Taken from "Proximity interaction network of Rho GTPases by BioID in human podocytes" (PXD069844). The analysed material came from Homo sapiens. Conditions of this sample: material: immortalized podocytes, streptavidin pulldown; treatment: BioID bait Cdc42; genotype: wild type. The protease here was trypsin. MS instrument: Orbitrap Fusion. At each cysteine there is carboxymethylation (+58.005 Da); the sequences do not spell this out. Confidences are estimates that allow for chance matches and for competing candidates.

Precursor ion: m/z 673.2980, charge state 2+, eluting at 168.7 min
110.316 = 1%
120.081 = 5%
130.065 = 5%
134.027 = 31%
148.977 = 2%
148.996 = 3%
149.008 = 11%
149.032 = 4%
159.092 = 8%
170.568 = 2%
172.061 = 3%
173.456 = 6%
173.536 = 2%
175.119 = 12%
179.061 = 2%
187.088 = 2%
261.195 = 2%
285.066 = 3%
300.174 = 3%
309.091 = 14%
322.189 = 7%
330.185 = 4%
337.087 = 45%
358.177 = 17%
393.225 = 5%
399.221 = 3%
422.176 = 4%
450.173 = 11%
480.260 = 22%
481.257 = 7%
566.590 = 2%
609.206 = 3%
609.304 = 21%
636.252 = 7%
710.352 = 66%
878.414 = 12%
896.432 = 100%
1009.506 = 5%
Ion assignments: 175.119: y1, 322.189: y2, 393.225: y3, 480.260: y4, 609.304: y5, 710.352: y6, 896.432: y7, 1009.506: y8, 337.087: b2, 450.173: b3, 636.252: b4, 878.414: y7-H2O, 309.091: a2, 422.176: a3, 300.174: int. IW, 120.081: immonium F, 159.092: immonium W
Candidate: (fo)-FCIWTESAFR (90%)
Calculated monoisotopic mass: 1344.5809 Da | Precursor error: +0.4 ppm | Measured neutral mass: 1344.581 Da